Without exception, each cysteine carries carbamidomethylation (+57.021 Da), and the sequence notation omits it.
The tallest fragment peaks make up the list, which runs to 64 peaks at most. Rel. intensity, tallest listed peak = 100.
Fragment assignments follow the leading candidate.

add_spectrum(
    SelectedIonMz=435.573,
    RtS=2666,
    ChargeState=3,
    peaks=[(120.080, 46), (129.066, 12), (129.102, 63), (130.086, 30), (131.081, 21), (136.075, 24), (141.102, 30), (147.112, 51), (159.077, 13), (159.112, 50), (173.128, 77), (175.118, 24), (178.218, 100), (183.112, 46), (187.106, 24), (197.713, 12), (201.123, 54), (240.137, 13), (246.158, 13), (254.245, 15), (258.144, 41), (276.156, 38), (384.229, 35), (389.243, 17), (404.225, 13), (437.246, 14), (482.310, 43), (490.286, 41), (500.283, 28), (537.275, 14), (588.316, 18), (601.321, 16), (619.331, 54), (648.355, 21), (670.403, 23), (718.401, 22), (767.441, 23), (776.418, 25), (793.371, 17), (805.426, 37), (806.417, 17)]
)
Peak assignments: 147.112: y1; 276.156: y2; 389.243: y3; 490.286: y4; 619.331: y5; 718.401: y6; 805.426: y7; 159.077: b2; 500.283: b4; 129.102: y1-H2O; 130.086: y1-NH3; 258.144: y2-H2O; 601.321: y5-H2O; 131.081: a2
Peptide call: ASK(gg)VSVETLEK, probability 99%
Share of listed intensity explained: 37% | Bonds covered: 8 of 10 | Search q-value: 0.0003 | Protein: Protein diaphanous homolog 3 (DIAPH3, Q9NSV4) | Location: 910-920 | Observed mass: 1303.697 Da

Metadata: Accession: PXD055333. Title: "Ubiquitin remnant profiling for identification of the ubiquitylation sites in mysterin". In terms of species, the sample is from Homo sapiens. Sample conditions: strain: HEK293T; material: cells; genotype: mysterin RING finger mutant (H4014N) overexpression; extract: K-ε-GG ubiquitin remnant peptide enrichment. Proteins were subjected to digestion with trypsin. Instrument = Orbitrap Fusion Lumos; fragmentation = HCD.